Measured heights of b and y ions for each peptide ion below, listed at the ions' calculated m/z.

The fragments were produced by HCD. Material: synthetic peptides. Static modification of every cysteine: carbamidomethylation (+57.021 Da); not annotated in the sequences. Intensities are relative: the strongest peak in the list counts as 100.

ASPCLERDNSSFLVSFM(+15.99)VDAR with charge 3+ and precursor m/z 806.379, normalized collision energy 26
- 159.076 7 (b2)
- 175.119 10 (y1)
- 246.156 7 (y2)
- 377.681 10 (y6^2+)
- 460.251 10 (y4)
- 607.287 20 (y5)
- 682.799 8 (b12^2+)
- 739.341 26 (b13^2+)
- 754.355 60 (y6)
- 841.387 100 (y7)
- 880.425 7 (y15^2+)
- 940.456 67 (y8)
- 1053.540 24 (y9)
- 1130.030 18 (y19^2+)

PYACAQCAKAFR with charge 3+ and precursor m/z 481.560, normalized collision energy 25
- 175.119 2 (y1)
- 261.123 13 (b2)
- 296.682 1 (y5^2+)
- 322.187 1 (y2)
- 332.160 5 (b3)
- 376.697 2 (y6^2+)
- 393.224 5 (y3)
- 440.727 2 (y7^2+)
- 476.245 8 (y8^2+)
- 492.191 2 (b4)
- 521.319 4 (y4)
- 556.260 28 (y9^2+)
- 563.228 2 (b5)
- 591.779 100 (y10^2+)
- 673.311 65 (y11^2+)
- 691.287 1 (b6)
- 752.387 7 (y6)
- 851.317 1 (b7)
- 880.446 4 (y7)
- 951.483 5 (y8)
- 1111.514 1 (y9)

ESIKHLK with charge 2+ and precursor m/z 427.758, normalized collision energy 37
- 147.113 100 (y1)
- 217.082 11 (b2)
- 260.197 32 (y2)
- 319.721 4 (y5^2+)
- 363.237 9 (y6^2+)
- 397.256 56 (y3)
- 458.261 19 (b4)
- 525.351 29 (y4)
- 638.435 4 (y5)
- 725.467 4 (y6)

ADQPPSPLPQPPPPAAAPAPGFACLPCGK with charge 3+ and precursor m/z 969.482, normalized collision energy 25
- 315.130 11 (b3)
- 461.218 22 (y4)
- 553.760 100 (y10^2+)
- 596.267 8 (b6)
- 637.805 48 (y12^2+)
- 734.332 7 (y6)
- 805.370 7 (y7)
- 806.404 23 (b8)
- 841.413 12 (y17^2+)
- 889.939 7 (y18^2+)
- 938.466 67 (y19^2+)
- 1031.516 38 (b10)
- 1051.021 7 (y21^2+)
- 1106.512 62 (y10)
- 1128.568 7 (b11)
- 1274.602 96 (y12)
- 1296.659 12 (y26^2+)
- 1322.674 6 (b13)
- 1345.639 7 (y13)
- 1561.801 12 (b16)
- 1632.838 18 (b17)
- 1681.819 7 (y17)
- 1875.924 6 (y19)

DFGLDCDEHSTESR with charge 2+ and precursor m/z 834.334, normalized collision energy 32
- 175.119 12 (y1)
- 262.151 55 (y2)
- 263.103 55 (b2)
- 320.124 100 (b3)
- 391.194 14 (y3)
- 423.191 4 (y7^2+)
- 433.208 12 (b4)
- 480.704 3 (y8^2+)
- 492.241 26 (y4)
- 548.235 12 (b5)
- 560.720 39 (y9^2+)
- 579.273 65 (y5)
- 618.233 51 (y10^2+)
- 674.775 23 (y11^2+)
- 703.286 69 (y12^2+)
- 708.266 5 (b6)
- 716.332 58 (y6)
- 776.820 32 (y13^2+)
- 823.293 4 (b7)
- 845.375 43 (y7)
- 960.402 36 (y8)
- 1089.394 10 (b9)
- 1120.432 50 (y9)
- 1176.426 5 (b10)
- 1235.459 98 (y10)
- 1348.543 11 (y11)
- 1405.565 28 (y12)
- 1406.516 17 (b12)

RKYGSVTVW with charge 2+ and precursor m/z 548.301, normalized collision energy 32
- 205.097 100 (y1)
- 304.166 27 (y2)
- 346.198 6 (b6^2+)
- 396.722 23 (b7^2+)
- 446.256 16 (b8^2+)
- 592.320 8 (b5)
- 691.389 22 (b6)
- 792.436 49 (b7)
- 891.505 57 (b8)

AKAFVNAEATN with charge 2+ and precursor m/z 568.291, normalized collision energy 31
- 133.061 100 (y1)
- 200.139 14 (b2)
- 234.108 59 (y2)
- 271.176 5 (b3)
- 305.146 9 (y3)
- 316.182 1 (b6^2+)
- 351.700 2 (b7^2+)
- 416.222 5 (b8^2+)
- 418.245 7 (b4)
- 434.188 3 (y4)
- 451.740 2 (b9^2+)
- 502.264 4 (b10^2+)
- 505.225 2 (y5)
- 517.313 14 (b5)
- 619.268 2 (y6)
- 631.356 6 (b6)
- 702.393 9 (b7)
- 718.337 1 (y7)
- 831.436 16 (b8)
- 902.473 21 (b9)
- 936.442 1 (y9)
- 1003.521 13 (b10)

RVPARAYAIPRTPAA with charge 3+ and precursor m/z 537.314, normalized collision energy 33
- 161.092 32 (y2)
- 256.177 11 (b2)
- 258.145 53 (y3)
- 290.688 62 (b5^2+)
- 359.193 8 (y4)
- 407.738 11 (b7^2+)
- 424.267 13 (b4)
- 443.256 13 (b8^2+)
- 499.798 42 (b9^2+)
- 612.346 96 (y6)
- 626.375 12 (b11^2+)
- 677.883 100 (y13^2+)
- 725.425 31 (b13^2+)
- 725.430 31 (y7)
- 727.417 44 (y14^2+)
- 796.468 25 (y8)
- 959.531 22 (y9)
- 1030.568 22 (y10)

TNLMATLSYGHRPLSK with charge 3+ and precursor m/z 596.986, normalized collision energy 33
- 147.113 12 (y1)
- 216.098 100 (b2)
- 234.145 7 (y2)
- 329.182 25 (b3)
- 347.229 1 (y3)
- 397.735 2 (y7^2+)
- 444.282 15 (y4)
- 479.267 5 (y8^2+)
- 522.783 16 (y9^2+)
- 531.260 1 (b5)
- 579.325 18 (y10^2+)
- 600.383 10 (y5)
- 629.849 33 (y11^2+)
- 665.367 74 (y12^2+)
- 730.888 60 (y13^2+)
- 737.442 10 (y6)
- 787.430 42 (y14^2+)
- 794.463 22 (y7)
- 844.451 4 (y15^2+)
- 957.526 15 (y8)
- 1044.558 29 (y9)
- 1157.643 6 (y10)
- 1258.690 4 (y11)
- 1329.727 4 (y12)

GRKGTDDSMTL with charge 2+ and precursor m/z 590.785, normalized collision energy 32
- 132.102 29 (y1)
- 214.130 8 (b2)
- 233.150 90 (y2)
- 365.678 10 (b7^2+)
- 409.194 15 (b8^2+)
- 474.714 29 (b9^2+)
- 525.238 29 (b10^2+)
- 615.321 19 (b6)
- 730.348 41 (b7)
- 817.380 33 (b8)
- 948.420 100 (b9)
- 1049.468 14 (b10)

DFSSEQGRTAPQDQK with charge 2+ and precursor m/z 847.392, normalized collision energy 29
- 147.113 20 (y1)
- 263.103 20 (b2)
- 275.171 100 (y2)
- 390.198 30 (y3)
- 615.310 57 (y5)
- 789.879 38 (y14^2+)
- 1079.475 67 (b10)
- 1304.587 20 (b12)
- 1419.614 86 (b13)
- 1547.672 17 (b14)

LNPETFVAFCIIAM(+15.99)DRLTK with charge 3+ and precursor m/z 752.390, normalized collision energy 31
- 147.113 47 (y1)
- 228.134 79 (b2)
- 248.160 11 (y2)
- 482.268 36 (y8^2+)
- 517.346 17 (y4)
- 618.826 17 (y10^2+)
- 692.360 28 (y11^2+)
- 727.878 41 (y12^2+)
- 777.413 40 (y13^2+)
- 850.445 43 (y7)
- 850.947 36 (y14^2+)
- 901.471 83 (y15^2+)
- 963.529 49 (y8)
- 965.992 25 (y16^2+)
- 1014.518 100 (y17^2+)
- 1071.540 20 (y18^2+)
- 1076.613 22 (y9)
- 1236.644 29 (y10)
- 1383.712 15 (y11)

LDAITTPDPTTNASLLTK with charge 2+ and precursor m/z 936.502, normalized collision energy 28
- 147.113 2 (y1)
- 229.118 15 (b2)
- 248.160 6 (y2)
- 300.155 55 (b3)
- 361.245 4 (y3)
- 413.239 9 (b4)
- 474.329 2 (y4)
- 514.287 9 (b5)
- 523.298 4 (y10^2+)
- 561.361 4 (y5)
- 615.335 7 (b6)
- 629.338 12 (y12^2+)
- 632.398 2 (y6)
- 679.862 9 (y13^2+)
- 712.388 3 (b7)
- 746.441 3 (y7)
- 1045.589 31 (y10)
- 1160.616 4 (y11)
- 1257.668 100 (y12)
- 1358.716 17 (y13)
- 1459.764 24 (y14)

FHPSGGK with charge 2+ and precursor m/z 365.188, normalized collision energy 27
- 147.113 7 (y1)
- 204.134 3 (y2)
- 261.156 11 (y3)
- 285.135 76 (b2)
- 291.653 17 (y6^2+)
- 348.188 12 (y4)
- 445.241 100 (y5)